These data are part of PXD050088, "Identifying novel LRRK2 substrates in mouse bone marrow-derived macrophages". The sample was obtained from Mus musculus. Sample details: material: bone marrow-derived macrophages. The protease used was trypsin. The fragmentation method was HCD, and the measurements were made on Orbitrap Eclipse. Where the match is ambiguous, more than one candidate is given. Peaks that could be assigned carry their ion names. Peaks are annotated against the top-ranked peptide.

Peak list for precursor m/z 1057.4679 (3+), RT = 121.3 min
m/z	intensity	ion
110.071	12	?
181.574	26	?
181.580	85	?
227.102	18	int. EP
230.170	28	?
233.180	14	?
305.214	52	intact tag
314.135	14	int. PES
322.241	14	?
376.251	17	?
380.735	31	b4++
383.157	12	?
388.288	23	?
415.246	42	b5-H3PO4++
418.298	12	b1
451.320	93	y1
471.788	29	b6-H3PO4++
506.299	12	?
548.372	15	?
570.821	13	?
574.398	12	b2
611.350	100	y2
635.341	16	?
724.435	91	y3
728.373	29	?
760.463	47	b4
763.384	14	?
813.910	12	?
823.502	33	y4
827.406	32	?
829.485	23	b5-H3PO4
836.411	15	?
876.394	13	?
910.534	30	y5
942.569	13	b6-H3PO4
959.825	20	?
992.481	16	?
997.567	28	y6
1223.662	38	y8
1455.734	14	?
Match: (tmtpro)-LRADS(ph)IS(ph)EEADS(ph)EPESSVLC(cam)K(tmtpro) [0.99]
Modified residues: a TMTpro tag on the N-terminus, phosphorylation on S5, phosphorylation on S7, phosphorylation on S12, carbamidomethylation on C20 and a TMTpro tag on K21
Calculated mass: 3169.3826 Da
Error: -0.2 ppm
Bonds covered: 10 of 20
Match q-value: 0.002
Protein match: Bromodomain and WD repeat-containing protein 1 (Brwd1, Q921C3)
Protein positions: 1778-1798
Taxon: Mus musculus
Precursor neutral mass: 3169.382 Da